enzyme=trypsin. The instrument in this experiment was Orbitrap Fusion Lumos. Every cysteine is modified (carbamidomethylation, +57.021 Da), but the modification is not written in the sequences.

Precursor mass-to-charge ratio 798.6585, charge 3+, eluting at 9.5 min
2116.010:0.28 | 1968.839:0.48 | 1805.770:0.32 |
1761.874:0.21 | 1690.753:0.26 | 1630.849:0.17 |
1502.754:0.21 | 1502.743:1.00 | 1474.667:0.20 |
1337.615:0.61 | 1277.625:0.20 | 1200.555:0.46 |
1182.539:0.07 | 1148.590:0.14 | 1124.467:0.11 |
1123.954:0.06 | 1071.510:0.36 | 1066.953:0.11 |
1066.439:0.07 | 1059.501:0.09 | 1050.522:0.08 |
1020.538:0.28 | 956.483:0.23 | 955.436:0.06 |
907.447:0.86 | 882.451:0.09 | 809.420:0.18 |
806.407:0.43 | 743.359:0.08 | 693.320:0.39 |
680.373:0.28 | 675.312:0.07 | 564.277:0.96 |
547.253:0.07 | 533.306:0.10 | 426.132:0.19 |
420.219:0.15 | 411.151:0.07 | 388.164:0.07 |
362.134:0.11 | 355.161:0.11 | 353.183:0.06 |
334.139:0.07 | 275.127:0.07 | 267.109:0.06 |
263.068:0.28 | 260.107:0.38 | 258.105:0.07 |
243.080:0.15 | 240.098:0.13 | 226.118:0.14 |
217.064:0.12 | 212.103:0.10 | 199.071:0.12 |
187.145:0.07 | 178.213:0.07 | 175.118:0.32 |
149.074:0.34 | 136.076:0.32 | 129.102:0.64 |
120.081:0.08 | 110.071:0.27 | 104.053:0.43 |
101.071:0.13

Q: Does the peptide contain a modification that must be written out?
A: Yes, record oxidation on M1.

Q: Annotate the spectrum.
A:
y1+ 175.12
y4+ 420.22
y5+ 533.31
y6+ 680.37
y7+ 809.42
y8+ 956.48
y9+ 1071.51
y10+ 1200.56
y11+ 1337.62
y12+ 1474.67
y14+ 1690.75
y15+ 1805.77
y16+ 1968.84
y17++ 1066.44
y18++ 1123.95
b2+ 263.07
b3+ 426.13
y10-H2O+ 1182.54
b2-CH4SO+ 199.07
b3-CH4SO+ 362.13
imm M 104.05
imm H 110.07
imm F 120.08
imm Y 136.08

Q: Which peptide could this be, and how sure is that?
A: M(+15.99)DYYDSEHHEDFEFISGTR
Reliability: very high, 99%
Alternative assignments: none

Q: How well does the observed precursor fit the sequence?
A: m/z (calc) = 798.6587; error = -0.2 ppm.

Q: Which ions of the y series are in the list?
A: y1, y4, y5, y6, y7, y8, y9, y10, y11, y12, y14, y15, y16, y17 and y18.

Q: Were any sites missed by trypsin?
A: No site was missed.